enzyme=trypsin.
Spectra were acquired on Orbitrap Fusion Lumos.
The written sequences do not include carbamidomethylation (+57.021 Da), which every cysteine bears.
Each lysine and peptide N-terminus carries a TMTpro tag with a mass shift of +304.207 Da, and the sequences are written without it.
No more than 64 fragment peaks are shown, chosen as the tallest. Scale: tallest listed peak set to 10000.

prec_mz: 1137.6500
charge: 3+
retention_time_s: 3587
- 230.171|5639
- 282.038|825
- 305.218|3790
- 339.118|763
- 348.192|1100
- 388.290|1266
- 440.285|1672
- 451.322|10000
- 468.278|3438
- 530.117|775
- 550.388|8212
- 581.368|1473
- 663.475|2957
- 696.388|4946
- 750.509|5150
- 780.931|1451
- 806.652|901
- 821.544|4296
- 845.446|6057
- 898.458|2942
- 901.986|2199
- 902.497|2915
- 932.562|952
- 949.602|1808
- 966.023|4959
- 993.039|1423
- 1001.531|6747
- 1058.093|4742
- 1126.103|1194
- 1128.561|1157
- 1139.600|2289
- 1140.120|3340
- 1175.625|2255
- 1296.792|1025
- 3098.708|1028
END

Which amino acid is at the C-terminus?
Lysine, i.e. K.

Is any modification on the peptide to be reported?
Nope.

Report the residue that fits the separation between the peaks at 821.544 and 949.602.
Gap of 128.058 observed, consistent with residue mass 128.059 for glutamine (Q).

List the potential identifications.
* YLDSDTEKELQALYALQASIVK 99%

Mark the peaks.
348.192: ALY internal
440.285: a1
451.322: y1
468.278: b1
550.388: y2
581.368: b2
663.475: y3
696.388: b3
750.509: y4
780.931: b8 2+
821.544: y5
845.446: b9 2+
898.458: b5
901.986: b10 2+
932.562: y6-NH3
949.602: y6
966.023: b11 2+
993.039: b12-NH3 2+
1001.531: b12 2+
1058.093: b13 2+
1139.600: b14 2+
1296.792: y9

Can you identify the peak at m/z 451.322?
The peak at m/z 451.322 belongs to y1, i.e. the last residue (K), charge 1+.

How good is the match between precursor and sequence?
The m/z should be 1137.6462 in theory, so the error is +3.4 ppm.